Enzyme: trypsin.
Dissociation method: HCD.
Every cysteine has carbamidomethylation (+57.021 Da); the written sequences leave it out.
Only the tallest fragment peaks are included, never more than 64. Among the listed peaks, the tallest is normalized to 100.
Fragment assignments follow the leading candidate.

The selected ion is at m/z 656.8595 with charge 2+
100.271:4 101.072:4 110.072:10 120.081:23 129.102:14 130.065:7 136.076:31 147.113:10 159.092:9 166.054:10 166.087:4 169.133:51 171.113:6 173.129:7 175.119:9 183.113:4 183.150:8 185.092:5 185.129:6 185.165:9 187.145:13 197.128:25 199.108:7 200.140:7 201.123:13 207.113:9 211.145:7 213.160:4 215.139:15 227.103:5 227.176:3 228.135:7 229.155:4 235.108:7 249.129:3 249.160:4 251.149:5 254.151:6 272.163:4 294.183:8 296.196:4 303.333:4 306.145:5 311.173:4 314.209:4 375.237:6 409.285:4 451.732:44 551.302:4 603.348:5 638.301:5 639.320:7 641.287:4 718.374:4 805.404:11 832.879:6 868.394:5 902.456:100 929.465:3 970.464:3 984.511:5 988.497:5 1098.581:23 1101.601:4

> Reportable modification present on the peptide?
No, there is none to report.

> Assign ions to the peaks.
{"y1 +R": 175.12, "y3 +IS": 375.24, "y5 +ID": 603.35, "y6 +D": 718.37, "y7 +S": 805.40, "y8 +P": 902.46, "y8++": 451.73, "y10 +PV": 1098.58, "b2 +LT": 215.14, "y9-NH3": 984.51, "b2-H2O": 197.13, "b3-H2O": 294.18, "a2": 187.15, "internal TP-CO": 171.11, "internal IS-CO": 173.13, "internal IS-H2O": 183.11, "internal PS": 185.09, "internal TP": 199.11, "internal IS": 201.12}

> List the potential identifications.
LTPVPSDIDISR
Assignment confidence: 0.99

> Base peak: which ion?
m/z 902.456 is identified as y8, representing the last 8 residues (PSDIDISR), charge 1+.